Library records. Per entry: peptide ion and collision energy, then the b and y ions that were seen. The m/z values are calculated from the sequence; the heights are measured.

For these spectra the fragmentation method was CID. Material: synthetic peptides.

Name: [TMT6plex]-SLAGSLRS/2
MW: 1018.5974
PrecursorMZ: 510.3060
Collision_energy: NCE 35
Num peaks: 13
262.151 30 y2+
317.202 210 b1+
352.208 10 y7++
375.235 30 y3+
430.286 250 b2+
457.785 999 b7++
462.267 110 y4+
519.289 140 y5+
558.345 240 b4+
590.326 270 y6+
645.377 679 b5+
703.410 270 y7+
758.461 360 b6+

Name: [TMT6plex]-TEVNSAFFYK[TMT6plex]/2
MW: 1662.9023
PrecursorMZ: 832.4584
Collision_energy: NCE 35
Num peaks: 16
331.218 210 b1+
376.276 450 y1+
460.260 999 b2+
539.339 779 y2+
559.329 420 b3+
673.372 470 b4+
686.407 759 y3+
760.404 559 b5+
904.513 460 y5+
978.509 699 b7+
991.545 450 y6+
1105.588 859 y7+
1125.578 500 b8+
1204.656 549 y8+
1288.641 320 b9+
1333.699 270 y9+

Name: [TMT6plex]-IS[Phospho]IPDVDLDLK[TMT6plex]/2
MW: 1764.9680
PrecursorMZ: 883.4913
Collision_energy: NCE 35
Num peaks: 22
343.254 110 b1+
376.276 140 y1+
489.360 440 y2+
510.253 50 b2+
572.327 30 y8++
604.387 80 y3+
623.337 130 b3+
628.869 30 y9++
712.368 20 y10++
717.471 310 y4+
720.389 60 b4+
832.498 200 y5+
931.566 210 y6+
934.485 60 b6+
1046.593 20 y7+
1049.512 160 b7+
1143.646 999 y8+
1162.596 30 b8+
1256.730 170 y9+
1277.623 180 b9+
1390.707 30 b10+
1423.728 30 y10+

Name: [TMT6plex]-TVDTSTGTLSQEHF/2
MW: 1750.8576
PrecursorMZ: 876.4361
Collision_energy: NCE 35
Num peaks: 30
303.145 119 y2+
331.218 24 b1+
430.286 48 b2+
431.209 12 y7++
432.188 48 y3+
510.243 12 y9++
545.313 321 b3+
560.246 36 y4+
604.283 24 y11++
646.361 95 b4+
647.278 143 y5+
661.797 71 y12++
711.331 773 y13++
733.393 71 b5+
760.362 95 y6+
793.897 999 b13++
834.441 119 b6+
861.410 59 y7+
891.462 48 b7+
918.432 36 y8+
992.510 119 b8+
1019.479 36 y9+
1105.594 202 b9+
1106.511 59 y10+
1192.626 131 b10+
1207.559 214 y11+
1320.684 119 b11+
1322.586 24 y12+
1421.654 24 y13+
1449.727 380 b12+